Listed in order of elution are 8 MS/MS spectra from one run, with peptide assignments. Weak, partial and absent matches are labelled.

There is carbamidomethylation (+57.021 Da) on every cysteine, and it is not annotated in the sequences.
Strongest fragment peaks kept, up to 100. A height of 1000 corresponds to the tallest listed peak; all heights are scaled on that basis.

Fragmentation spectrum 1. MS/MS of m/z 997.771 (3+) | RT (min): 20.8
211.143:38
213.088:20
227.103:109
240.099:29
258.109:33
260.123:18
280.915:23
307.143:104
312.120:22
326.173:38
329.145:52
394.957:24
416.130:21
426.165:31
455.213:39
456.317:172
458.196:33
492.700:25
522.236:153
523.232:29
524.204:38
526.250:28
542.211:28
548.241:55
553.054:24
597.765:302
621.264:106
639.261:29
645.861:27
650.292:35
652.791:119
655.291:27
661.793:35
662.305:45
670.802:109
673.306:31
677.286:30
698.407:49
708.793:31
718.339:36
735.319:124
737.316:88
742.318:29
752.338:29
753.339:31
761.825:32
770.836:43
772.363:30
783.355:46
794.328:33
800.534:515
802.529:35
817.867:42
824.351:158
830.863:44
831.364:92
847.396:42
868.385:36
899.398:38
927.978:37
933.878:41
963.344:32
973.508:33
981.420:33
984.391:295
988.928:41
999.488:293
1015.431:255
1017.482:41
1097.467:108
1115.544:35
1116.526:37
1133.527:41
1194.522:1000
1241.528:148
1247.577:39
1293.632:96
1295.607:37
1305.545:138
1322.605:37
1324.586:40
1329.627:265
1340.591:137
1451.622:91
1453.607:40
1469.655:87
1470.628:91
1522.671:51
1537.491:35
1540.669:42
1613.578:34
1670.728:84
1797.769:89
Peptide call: STAN[Deamidated]GPDKNEPEVEAEQPLCSSQSQCK
Chance of being right: 80%
Runners-up: STANGPDKN[Deamidated]EPEVEAEQPLCSSQSQCK, probability 20%
The doubt is over which residue is modified.
What each peak is (best match): 307.143 y2 | 522.236 y4 | 650.292 y5 | 737.316 y6 | 824.351 y7 | 984.391 y8 | 492.700 y8^2+ | 1097.467 y9 | 1194.522 y10 | 597.765 y10^2+ | 1322.605 y11 | 661.793 y11^2+ | 1451.622 y12 | 1522.671 y13 | 761.825 y13^2+ | 988.928 y17^2+ | 260.123 b3 | 1015.431 b10 | 1241.528 b12 | 621.264 b12^2+ | 1340.591 b13 | 670.802 b13^2+ | 1469.655 b14 | 735.319 b14^2+ | 1540.669 b15 | 770.836 b15^2+ | 1797.769 b17 | 899.398 b17^2+ | 1305.545 y11-17 | 652.791 y11-18^2+ | 868.385 b9-18 | 548.241 b11-17^2+ | 211.143 internal-PL | 213.088 internal-PD | 227.103 internal-EP | 240.099 internal-EQ-18 | 258.109 internal-EQ | 326.173 internal-PEV | 329.145 internal-AEQ | 455.213 internal-EPEV | 526.250 internal-PEVEA | 655.291 internal-PEVEAE

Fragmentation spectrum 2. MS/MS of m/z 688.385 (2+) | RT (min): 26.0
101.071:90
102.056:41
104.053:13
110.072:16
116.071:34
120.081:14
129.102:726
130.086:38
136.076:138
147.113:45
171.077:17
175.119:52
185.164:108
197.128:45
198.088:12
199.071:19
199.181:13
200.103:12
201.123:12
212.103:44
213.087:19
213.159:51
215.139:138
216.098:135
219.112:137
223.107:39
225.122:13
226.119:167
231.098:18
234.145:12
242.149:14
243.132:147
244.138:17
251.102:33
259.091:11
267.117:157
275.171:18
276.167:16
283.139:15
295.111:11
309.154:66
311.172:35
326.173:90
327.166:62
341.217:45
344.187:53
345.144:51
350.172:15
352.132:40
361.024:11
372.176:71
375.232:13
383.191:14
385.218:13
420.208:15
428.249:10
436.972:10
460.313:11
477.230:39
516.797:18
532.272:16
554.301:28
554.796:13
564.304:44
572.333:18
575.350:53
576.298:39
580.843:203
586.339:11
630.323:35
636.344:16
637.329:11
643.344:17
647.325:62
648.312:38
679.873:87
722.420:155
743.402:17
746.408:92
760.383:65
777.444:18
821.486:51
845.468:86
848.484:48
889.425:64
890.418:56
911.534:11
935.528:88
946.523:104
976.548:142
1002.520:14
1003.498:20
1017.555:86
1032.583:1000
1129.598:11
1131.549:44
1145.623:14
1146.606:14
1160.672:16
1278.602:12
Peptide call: TNKPNVFTVVTR
Chance of being right: 90%
Runners-up: n/a
Modified residues: none
Molecular formula: C61H102N18O18
Monoisotopic mass: 1374.7619 Da
Bonds covered: 9 of 11
What each peak is: 175.119 y1 | 276.167 y2 | 375.232 y3 | 575.350 y5 | 722.420 y6 | 821.486 y7 | 935.528 y8 | 1032.583 y9 | 516.797 y9^2+ | 1160.672 y10 | 580.843 y10^2+ | 216.098 b2 | 344.187 b3 | 572.333 y10-17^2+ | 198.088 b2-18 | 199.071 b2-17 | 327.166 b3-17 | 636.344 b6-18 | 637.329 b6-17 | 679.873 precursor-17^2+ | 311.172 internal-PNV | 120.081 immonium F
Apparently also in the isolation window: LEELELDEQQK, 2+, precursor 687.34. Ions: 147.113 y1 | 243.132 b2 | 275.171 y2 | 372.176 b3 | 532.272 y4 | 760.383 y6 | 889.425 y7 | 1131.549 y9

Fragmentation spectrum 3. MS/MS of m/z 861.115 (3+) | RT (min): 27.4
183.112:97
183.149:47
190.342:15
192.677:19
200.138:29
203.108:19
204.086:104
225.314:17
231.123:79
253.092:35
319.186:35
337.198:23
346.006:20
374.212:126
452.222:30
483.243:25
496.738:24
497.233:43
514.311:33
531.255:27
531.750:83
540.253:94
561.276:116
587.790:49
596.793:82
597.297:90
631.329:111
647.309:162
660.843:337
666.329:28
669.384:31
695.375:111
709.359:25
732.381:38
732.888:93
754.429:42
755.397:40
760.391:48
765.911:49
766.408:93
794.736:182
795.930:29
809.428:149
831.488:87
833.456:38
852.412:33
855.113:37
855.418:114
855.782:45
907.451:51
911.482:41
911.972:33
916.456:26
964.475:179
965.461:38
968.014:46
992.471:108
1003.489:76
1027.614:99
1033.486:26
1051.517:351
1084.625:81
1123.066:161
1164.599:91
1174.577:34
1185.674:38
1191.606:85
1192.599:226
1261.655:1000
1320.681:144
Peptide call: AKHDQQFHSLKPISGFITGDQAR
Chance of being right: 99%
Runners-up: n/a
Modified residues: none
Molecular formula: C114H177N35O34
Monoisotopic mass: 2580.3197 Da
Bonds covered: 15 of 22
What each peak is: 374.212 y3 | 647.309 y6 | 760.391 y7 | 907.451 y8 | 964.475 y9 | 1051.517 y10 | 1164.599 y11 | 1261.655 y12 | 631.329 y12^2+ | 695.375 y13^2+ | 1123.066 y20^2+ | 1191.606 y21^2+ | 794.736 y21^3+ | 200.138 b2 | 337.198 b3 | 452.222 b4 | 855.418 b7 | 992.471 b8 | 496.738 b8^2+ | 540.253 b9^2+ | 1192.599 b10 | 596.793 b10^2+ | 1320.681 b11 | 660.843 b11^2+ | 709.359 b12^2+ | 765.911 b13^2+ | 809.428 b14^2+ | 911.482 b16^2+ | 968.014 b17^2+ | 1033.486 y10-18 | 183.112 b2-17 | 319.186 b3-18 | 531.255 b9-18^2+ | 531.750 b9-17^2+ | 1174.577 b10-18 | 587.790 b10-18^2+ | 855.113 precursor-18^3+ | 253.092 internal-HD | 597.297 b10^2+ 13C

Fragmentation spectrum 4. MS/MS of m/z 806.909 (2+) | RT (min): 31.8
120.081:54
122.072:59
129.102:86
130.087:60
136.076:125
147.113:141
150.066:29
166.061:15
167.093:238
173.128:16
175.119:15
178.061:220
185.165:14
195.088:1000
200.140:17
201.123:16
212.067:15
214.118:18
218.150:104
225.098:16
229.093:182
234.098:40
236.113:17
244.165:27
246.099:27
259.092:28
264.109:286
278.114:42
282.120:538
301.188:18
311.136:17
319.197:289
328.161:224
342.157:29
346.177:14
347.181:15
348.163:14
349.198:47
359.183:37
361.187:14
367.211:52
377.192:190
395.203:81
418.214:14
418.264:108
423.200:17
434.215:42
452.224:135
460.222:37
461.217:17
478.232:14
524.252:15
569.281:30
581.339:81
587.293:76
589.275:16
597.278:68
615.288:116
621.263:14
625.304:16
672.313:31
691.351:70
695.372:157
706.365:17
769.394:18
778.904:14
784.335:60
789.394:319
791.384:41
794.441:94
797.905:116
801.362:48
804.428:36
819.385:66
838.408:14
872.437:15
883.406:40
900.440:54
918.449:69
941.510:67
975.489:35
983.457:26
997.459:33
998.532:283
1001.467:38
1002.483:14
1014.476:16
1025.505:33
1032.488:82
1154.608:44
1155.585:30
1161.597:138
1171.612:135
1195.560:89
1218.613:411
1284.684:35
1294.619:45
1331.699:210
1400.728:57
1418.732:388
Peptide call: GHSLGYGFVNYVTAK
Chance of being right: 99%
Runners-up: n/a
Modified residues: none
Molecular formula: C75H109N19O21
Monoisotopic mass: 1611.8045 Da
Bonds covered: 13 of 14
What each peak is: 147.113 y1 | 218.150 y2 | 319.197 y3 | 418.264 y4 | 695.372 y6 | 794.441 y7 | 941.510 y8 | 998.532 y9 | 1161.597 y10 | 1218.613 y11 | 1331.699 y12 | 1418.732 y13 | 195.088 b2 | 282.120 b3 | 395.203 b4 | 452.224 b5 | 615.288 b6 | 672.313 b7 | 819.385 b8 | 918.449 b9 | 1032.488 b10 | 1195.560 b11 | 1294.619 b12 | 129.102 y1-18 | 130.087 y1-17 | 200.140 y2-18 | 201.123 y2-17 | 301.188 y3-18 | 1400.728 y13-18 | 769.394 y14-18^2+ | 264.109 b3-18 | 377.192 b4-18 | 434.215 b5-18 | 597.278 b6-18 | 801.362 b8-18 | 900.440 b9-18 | 1014.476 b10-18 | 589.275 b11-18^2+ | 167.093 a2 | 367.211 a4 | 587.293 a6 | 791.384 a8 | 797.905 precursor-18^2+ | 214.118 internal-VN | 225.098 internal-HS | 278.114 internal-NY | 361.187 internal-FVN | 478.232 internal-NYVT | 524.252 internal-FVNY | 120.081 immonium F | 136.076 immonium Y

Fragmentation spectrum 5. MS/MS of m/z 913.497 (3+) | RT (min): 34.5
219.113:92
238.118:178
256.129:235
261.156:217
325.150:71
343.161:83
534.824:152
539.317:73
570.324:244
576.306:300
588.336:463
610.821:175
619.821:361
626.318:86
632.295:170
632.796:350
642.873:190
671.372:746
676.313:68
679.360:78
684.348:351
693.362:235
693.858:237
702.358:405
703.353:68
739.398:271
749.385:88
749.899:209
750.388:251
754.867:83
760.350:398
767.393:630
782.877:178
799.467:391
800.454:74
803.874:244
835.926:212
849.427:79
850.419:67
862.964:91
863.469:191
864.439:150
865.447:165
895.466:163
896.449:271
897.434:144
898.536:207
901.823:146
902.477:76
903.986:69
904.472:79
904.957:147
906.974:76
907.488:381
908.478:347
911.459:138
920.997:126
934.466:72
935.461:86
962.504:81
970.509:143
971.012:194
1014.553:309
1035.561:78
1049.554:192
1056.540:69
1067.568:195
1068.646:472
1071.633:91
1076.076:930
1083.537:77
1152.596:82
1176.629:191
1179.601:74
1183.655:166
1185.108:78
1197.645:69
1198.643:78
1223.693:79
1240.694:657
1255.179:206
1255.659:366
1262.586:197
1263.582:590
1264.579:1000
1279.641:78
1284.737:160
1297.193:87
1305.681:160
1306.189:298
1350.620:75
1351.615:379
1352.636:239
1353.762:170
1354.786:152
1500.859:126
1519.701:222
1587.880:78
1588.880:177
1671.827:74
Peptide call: KTGTTVPESIHSFIGDGLVKPEALNK
Chance of being right: 99%
Runners-up: n/a
Modified residues: none
Molecular formula: C122H200N32O39
Monoisotopic mass: 2737.4650 Da
Bonds covered: 15 of 25
What each peak is: 261.156 y2 | 671.372 y6 | 799.467 y7 | 898.536 y8 | 1068.646 y10 | 534.824 y10^2+ | 1183.655 y11 | 1240.694 y12 | 1353.762 y13 | 1500.859 y14 | 1587.880 y15 | 862.964 y16^2+ | 1076.076 y20^2+ | 1255.179 y24^2+ | 1305.681 y25^2+ | 588.336 b6 | 1014.553 b10 | 576.306 b11^2+ | 619.821 b12^2+ | 693.362 b13^2+ | 749.899 b14^2+ | 835.926 b16^2+ | 864.439 b17^2+ | 970.509 b19^2+ | 1067.568 y20-17^2+ | 1297.193 y25-17^2+ | 570.324 b6-18 | 610.821 b12-18^2+ | 684.348 b13-18^2+ | 907.488 precursor-18^3+ | 343.161 internal-IGDG | 693.858 b13^2+ 13C | 971.012 b19^2+ 13C | 1306.189 y25^2+ 13C

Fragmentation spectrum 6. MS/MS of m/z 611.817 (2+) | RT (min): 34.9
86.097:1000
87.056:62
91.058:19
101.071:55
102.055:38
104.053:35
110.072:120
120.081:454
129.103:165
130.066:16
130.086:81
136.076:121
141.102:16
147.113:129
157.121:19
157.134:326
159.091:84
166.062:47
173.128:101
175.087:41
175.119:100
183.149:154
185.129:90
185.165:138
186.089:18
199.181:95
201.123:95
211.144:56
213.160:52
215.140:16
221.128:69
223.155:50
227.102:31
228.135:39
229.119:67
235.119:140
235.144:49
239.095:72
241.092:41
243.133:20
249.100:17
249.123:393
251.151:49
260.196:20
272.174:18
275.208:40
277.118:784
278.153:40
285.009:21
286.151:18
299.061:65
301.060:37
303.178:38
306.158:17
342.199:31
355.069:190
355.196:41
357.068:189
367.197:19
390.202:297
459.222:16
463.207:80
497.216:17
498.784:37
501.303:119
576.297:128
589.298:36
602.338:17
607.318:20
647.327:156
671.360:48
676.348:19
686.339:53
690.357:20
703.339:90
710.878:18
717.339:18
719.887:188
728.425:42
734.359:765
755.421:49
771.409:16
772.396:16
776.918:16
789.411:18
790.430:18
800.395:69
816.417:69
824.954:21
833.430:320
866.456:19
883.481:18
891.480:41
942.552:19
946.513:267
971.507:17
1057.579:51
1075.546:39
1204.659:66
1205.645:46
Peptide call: FELVSALCQR
Chance of being right: 99%
Runners-up: n/a
Modified residues: only the fixed ones
Molecular formula: C53H87N15O16S
Monoisotopic mass: 1221.6176 Da
Bonds covered: 8 of 9
What each peak is: 175.119 y1 | 303.178 y2 | 463.207 y3 | 734.359 y6 | 833.430 y7 | 946.513 y8 | 1075.546 y9 | 277.118 b2 | 390.202 b3 | 576.297 b5 | 286.151 y2-17 | 717.339 y6-17 | 249.123 a2 | 157.134 internal-AL-28 | 185.129 internal-AL | 185.165 internal-LV-28 | 213.160 internal-LV | 215.140 internal-EL-28 | 243.133 internal-EL | 86.097 immonium L/I | 101.071 immonium Q | 102.055 immonium E | 120.081 immonium F

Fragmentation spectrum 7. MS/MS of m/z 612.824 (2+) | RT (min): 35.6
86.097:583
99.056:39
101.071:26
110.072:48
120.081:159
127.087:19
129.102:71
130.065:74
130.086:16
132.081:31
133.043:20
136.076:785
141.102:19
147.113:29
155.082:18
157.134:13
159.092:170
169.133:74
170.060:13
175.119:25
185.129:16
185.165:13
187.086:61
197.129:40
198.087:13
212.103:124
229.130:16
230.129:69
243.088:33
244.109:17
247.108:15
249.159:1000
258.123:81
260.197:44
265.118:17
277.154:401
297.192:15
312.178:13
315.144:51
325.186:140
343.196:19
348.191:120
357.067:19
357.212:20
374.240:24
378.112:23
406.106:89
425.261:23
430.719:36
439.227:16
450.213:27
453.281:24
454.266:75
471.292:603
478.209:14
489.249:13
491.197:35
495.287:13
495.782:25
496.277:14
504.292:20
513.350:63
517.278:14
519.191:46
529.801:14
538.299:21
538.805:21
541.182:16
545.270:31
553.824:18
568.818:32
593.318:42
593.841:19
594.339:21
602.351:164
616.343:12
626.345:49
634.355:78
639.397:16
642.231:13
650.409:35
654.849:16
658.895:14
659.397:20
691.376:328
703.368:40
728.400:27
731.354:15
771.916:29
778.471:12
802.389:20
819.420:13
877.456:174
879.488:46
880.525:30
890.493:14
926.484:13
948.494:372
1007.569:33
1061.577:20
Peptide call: YIAWGYPNLK
Chance of being right: 99%
Runners-up: n/a
Modified residues: none
Molecular formula: C61H85N13O14
Monoisotopic mass: 1223.6339 Da
Bonds covered: 9 of 9
What each peak is: 147.113 y1 | 260.197 y2 | 374.240 y3 | 471.292 y4 | 634.355 y5 | 691.376 y6 | 877.456 y7 | 439.227 y7^2+ | 948.494 y8 | 1061.577 y9 | 277.154 b2 | 348.191 b3 | 129.102 y1-18 | 130.086 y1-17 | 357.212 y3-17 | 453.281 y4-18 | 454.266 y4-17 | 430.719 y7-17^2+ | 249.159 a2 | 157.134 internal-IA-28 | 185.129 internal-IA | 212.103 internal-PN | 230.129 internal-AW-28 | 244.109 internal-WG | 258.123 internal-AW | 315.144 internal-AWG | 325.186 internal-PNL | 478.209 internal-AWGY | 86.097 immonium L/I | 136.076 immonium Y | 159.092 immonium W

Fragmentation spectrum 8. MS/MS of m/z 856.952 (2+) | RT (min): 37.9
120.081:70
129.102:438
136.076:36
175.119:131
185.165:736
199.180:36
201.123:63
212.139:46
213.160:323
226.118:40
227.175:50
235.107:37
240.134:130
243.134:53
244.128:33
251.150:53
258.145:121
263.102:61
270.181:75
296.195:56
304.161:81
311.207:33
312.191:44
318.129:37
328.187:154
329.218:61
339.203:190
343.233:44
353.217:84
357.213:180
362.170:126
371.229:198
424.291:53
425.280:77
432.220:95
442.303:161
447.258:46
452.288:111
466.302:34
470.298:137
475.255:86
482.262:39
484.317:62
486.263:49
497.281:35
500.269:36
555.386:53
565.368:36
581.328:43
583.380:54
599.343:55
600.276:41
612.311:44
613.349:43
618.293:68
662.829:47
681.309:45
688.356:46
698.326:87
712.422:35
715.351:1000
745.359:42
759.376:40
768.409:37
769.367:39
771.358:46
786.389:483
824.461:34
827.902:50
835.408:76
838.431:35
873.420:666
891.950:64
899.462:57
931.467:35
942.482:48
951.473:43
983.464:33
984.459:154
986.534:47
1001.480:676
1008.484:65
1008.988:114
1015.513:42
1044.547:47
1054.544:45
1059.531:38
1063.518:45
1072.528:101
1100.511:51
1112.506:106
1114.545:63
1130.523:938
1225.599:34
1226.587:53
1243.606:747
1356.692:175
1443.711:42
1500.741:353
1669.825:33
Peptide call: LVGSLLEQSAPWQER
Chance of being right: 99%
Runners-up: n/a
Modified residues: none
Molecular formula: C76H121N21O24
Monoisotopic mass: 1711.8893 Da
Bonds covered: 13 of 14
What each peak is: 175.119 y1 | 304.161 y2 | 432.220 y3 | 618.293 y4 | 715.351 y5 | 786.389 y6 | 873.420 y7 | 1001.480 y8 | 1130.523 y9 | 1243.606 y10 | 1356.692 y11 | 1443.711 y12 | 1500.741 y13 | 213.160 b2 | 270.181 b3 | 357.213 b4 | 470.298 b5 | 583.380 b6 | 712.422 b7 | 698.326 y5-17 | 769.367 y6-17 | 983.464 y8-18 | 984.459 y8-17 | 1112.506 y9-18 | 1225.599 y10-18 | 1226.587 y10-17 | 339.203 b4-18 | 452.288 b5-18 | 565.368 b6-18 | 185.165 a2 | 329.218 a4 | 442.303 a5 | 555.386 a6 | 199.180 internal-LL-28 | 201.123 internal-SL | 226.118 internal-VGS-18 | 227.175 internal-LL | 240.134 internal-GSL-18 | 243.134 internal-LE | 244.128 internal-VGS | 258.145 internal-GSL | 371.229 internal-GSLL

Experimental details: Sample organism: Homo sapiens. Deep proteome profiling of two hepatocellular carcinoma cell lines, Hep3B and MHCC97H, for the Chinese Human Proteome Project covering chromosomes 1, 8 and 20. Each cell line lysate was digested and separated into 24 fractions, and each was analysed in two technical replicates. For these spectra the fragmentation method was HCD.